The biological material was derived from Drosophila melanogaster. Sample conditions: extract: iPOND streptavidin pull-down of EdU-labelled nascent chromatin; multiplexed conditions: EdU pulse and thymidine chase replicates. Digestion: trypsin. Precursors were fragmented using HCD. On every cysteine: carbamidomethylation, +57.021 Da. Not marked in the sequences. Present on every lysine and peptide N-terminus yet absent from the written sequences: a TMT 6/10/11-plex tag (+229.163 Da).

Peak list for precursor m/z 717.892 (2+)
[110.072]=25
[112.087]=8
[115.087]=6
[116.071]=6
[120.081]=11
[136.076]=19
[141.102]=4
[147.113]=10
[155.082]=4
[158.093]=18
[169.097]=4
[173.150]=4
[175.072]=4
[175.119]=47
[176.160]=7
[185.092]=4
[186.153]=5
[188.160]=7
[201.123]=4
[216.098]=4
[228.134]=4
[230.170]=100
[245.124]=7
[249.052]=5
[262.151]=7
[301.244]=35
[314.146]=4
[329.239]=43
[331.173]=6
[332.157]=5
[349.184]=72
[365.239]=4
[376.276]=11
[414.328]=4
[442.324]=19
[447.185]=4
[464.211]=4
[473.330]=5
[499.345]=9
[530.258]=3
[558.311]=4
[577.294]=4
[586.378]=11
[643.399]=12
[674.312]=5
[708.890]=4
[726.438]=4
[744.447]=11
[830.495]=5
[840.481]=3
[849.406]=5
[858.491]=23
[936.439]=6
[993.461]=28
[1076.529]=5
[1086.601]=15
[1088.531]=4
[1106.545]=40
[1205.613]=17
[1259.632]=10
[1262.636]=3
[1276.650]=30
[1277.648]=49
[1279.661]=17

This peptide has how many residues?
12 residues in total.

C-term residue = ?
Arginine (R)

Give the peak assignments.
112.087 imm R-17
158.093 y1-17
175.072 SS internal
175.119 y1
216.098 TN internal
228.134 NL internal
230.170 cleaved tag
245.124 y2-17
262.151 y2
301.244 a1
329.239 b1
331.173 y3-18
332.157 y3-17
349.184 y3
414.328 a2
442.324 b2
447.185 y4-17
464.211 y4
499.345 b3
577.294 y5
586.378 b4
643.399 b5
674.312 y6-17
708.890 precursor-18^2
726.438 b6-18
744.447 b6
830.495 a7
840.481 b7-18
849.406 y8
858.491 b7
936.439 y9
993.461 y10
1086.601 b9
1088.531 y11-18
1106.545 y11

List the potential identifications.
VIGSGTNLDSSR
Estimated confidence: secure, 99%

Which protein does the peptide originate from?
L-lactate dehydrogenase (Ldh, Q95028), residues 158 to 169 (shared; other genes: 1).